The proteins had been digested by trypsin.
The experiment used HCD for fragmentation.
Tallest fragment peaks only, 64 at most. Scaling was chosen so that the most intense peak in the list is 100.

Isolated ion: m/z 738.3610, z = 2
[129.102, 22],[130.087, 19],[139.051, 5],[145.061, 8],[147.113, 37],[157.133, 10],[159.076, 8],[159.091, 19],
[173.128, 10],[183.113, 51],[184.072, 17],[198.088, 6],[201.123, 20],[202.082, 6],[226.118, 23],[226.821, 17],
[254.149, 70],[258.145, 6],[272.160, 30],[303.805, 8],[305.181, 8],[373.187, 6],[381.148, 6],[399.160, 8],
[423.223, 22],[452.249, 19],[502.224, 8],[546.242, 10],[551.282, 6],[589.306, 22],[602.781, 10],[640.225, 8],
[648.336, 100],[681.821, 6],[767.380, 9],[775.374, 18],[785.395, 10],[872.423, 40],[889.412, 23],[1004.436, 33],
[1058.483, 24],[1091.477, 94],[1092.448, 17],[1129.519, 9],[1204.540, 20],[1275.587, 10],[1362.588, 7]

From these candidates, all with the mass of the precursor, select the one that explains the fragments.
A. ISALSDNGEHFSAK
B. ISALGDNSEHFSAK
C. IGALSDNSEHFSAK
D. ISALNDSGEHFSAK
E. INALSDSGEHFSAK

Option A. Matched b and y fragment ions: 15 for A, 12 for B, 5 for C, 13 for D and 6 for E.

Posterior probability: 99%
Fragment assignments: {"y1": 147.113, "y3": 305.181, "y4": 452.249, "y5": 589.306, "y7": 775.374, "y8": 889.412, "y9": 1004.436, "y10": 1091.477, "y10++": 546.242, "y11": 1204.540, "y11++": 602.781, "y12": 1275.587, "y13++": 681.821, "b2": 201.123, "b3": 272.160, "y1-H2O": 129.102, "y1-NH3": 130.087, "b2-H2O": 183.113, "b3-H2O": 254.149, "a2": 173.128, "int(SA)": 159.076}